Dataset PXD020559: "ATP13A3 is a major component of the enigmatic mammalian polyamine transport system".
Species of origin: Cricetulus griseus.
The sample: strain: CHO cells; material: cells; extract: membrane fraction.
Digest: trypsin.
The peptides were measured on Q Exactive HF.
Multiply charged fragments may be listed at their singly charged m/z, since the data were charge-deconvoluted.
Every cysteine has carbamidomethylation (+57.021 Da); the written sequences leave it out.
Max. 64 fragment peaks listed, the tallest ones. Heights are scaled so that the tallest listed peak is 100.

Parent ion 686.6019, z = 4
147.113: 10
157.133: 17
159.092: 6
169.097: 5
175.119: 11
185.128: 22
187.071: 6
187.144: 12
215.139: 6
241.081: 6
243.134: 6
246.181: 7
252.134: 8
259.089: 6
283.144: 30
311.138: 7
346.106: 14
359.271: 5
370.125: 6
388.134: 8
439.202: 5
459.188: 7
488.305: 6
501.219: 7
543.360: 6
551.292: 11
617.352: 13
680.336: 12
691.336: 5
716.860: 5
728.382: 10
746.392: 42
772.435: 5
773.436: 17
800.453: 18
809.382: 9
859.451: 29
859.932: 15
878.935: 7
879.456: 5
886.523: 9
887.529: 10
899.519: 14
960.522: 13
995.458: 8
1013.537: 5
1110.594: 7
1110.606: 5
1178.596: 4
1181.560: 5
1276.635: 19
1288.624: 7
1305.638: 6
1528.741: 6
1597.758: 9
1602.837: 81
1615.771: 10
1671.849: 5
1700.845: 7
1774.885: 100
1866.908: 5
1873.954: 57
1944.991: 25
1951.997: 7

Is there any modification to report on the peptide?
Nope.

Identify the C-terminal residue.
K = lysine.

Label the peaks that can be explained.
y1 = 147.113; y2 = 246.181; a2 = 283.144; b2 = 311.138; y3 = 359.271; internal EEE-H2O = 370.125; internal EEE = 388.134; b3 = 439.202; y4 = 488.305; internal IEEE = 501.219; y5 = 617.352; b11(2+) = 691.336; y6-H2O = 728.382; y6 = 746.392; y8 = 960.522; y9-H2O = 1013.537; y10-H2O = 1110.606; b9 = 1181.560; b12 = 1528.741; b13-H2O = 1597.758; b13 = 1615.771; b16-H2O = 1866.908

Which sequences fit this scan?
FYQDLKDRDVTFSPATIEEELVK
Match confidence: 99%

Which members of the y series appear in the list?
y1, y2, y3, y4, y5, y6 and y8.